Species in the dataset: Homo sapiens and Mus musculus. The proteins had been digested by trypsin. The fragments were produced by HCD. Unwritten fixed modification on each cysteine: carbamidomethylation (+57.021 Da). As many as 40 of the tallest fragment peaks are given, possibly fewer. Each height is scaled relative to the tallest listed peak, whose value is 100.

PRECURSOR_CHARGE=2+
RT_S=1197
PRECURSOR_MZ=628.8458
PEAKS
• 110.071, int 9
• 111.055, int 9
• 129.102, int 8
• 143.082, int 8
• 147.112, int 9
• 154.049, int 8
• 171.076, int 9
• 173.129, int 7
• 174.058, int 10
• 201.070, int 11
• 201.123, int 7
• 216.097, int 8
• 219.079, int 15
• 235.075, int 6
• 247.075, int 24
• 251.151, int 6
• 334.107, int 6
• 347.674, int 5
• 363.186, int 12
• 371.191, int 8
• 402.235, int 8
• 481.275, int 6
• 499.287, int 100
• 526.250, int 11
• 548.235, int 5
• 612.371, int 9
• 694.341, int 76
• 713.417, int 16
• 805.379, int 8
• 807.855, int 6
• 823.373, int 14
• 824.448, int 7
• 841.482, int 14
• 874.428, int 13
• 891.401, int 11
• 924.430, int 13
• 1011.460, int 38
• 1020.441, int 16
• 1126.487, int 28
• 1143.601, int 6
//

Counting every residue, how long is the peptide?
Number of residues: 12.

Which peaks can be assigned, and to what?
147.112 y1 +K
402.235 y4 +PSA
499.287 y5 +P
612.371 y6 +I
713.417 y7 +T
841.482 y8 +Q
1143.601 y11 +SSQ
201.123 b2 +IS
129.102 y1-H2O
481.275 y5-H2O
824.448 y8-NH3
173.129 a2

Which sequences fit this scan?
{"ISSQQTIPPSAK": "99%"}

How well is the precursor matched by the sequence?
Taking 628.8459 as the calculated m/z, the error equals -0.1 ppm.